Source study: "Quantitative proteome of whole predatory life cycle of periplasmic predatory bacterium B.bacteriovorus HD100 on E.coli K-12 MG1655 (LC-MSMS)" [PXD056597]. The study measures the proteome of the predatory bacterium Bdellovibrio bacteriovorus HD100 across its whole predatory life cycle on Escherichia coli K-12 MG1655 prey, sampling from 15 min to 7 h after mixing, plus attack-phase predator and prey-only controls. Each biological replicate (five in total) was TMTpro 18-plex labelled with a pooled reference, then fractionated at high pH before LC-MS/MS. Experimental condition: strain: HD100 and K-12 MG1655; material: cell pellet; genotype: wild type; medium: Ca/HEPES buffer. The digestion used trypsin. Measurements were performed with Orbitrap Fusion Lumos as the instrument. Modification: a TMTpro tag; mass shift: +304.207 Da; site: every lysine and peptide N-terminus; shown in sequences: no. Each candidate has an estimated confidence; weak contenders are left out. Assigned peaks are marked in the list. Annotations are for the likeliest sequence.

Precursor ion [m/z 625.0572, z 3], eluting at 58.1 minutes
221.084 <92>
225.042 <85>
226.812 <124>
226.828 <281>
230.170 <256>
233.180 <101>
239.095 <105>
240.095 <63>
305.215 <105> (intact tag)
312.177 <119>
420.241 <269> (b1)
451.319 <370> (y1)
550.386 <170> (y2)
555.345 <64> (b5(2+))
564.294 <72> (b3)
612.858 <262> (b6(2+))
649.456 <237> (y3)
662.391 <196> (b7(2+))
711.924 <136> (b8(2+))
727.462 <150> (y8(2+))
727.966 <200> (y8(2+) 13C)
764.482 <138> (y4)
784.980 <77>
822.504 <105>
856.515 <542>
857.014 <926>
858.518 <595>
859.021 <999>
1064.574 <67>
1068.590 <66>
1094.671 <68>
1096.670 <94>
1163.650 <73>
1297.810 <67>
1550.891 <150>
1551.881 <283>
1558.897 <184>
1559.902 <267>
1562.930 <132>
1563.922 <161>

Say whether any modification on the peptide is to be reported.
No.

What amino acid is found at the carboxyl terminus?
K, lysine.

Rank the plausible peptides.
  DGSLKDVVK | 0.99

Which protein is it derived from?
5'-nucleotidase (Bd3551, Q6MHJ1), residues 169 to 177.